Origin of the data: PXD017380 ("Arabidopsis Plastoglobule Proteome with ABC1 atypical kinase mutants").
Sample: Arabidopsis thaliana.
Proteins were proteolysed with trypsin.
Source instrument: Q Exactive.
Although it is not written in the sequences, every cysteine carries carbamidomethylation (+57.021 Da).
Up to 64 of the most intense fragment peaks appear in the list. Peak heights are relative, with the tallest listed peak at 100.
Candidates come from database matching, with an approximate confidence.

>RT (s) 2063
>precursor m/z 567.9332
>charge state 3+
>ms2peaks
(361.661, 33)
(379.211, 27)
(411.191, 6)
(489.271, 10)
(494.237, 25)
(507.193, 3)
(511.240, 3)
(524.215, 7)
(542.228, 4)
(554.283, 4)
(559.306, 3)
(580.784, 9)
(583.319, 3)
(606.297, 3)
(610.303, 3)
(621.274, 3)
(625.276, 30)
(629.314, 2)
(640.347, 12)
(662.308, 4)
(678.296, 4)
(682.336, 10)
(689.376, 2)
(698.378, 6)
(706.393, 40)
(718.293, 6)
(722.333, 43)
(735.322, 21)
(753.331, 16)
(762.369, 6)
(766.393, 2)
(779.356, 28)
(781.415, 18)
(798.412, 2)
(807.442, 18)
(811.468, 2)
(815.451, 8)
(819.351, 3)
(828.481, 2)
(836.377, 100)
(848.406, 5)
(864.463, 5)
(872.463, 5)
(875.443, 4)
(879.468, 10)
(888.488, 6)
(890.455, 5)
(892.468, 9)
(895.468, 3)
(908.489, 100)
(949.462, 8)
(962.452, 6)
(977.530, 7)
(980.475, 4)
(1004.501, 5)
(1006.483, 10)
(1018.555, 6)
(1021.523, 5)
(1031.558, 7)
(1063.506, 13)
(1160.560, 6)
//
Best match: GGQGGAGGPGGLGGPMDFGR, firm, 99%
PTMs: none | Theoretical neutral mass: 1700.7689 Da | Explained intensity: 47% | Backbone bonds with an ion: 10 of 19 | Measured neutral mass: 1700.778 Da
Fragment assignments: y8+ 836.377, y6+ 722.333, y5+ 625.276, y7+ 779.356, y3+ 379.211, y4+ 494.237, b11-H2O+ 735.322, b11+ 753.331, y11+ 1063.506, y10+ 1006.483, y12++ 580.784, y9+ 949.462, b14-H2O+ 962.452, y12+ 1160.560, b12-H2O+ 848.406, b10-H2O+ 678.296, b9-H2O+ 621.274, y8-NH3+ 819.351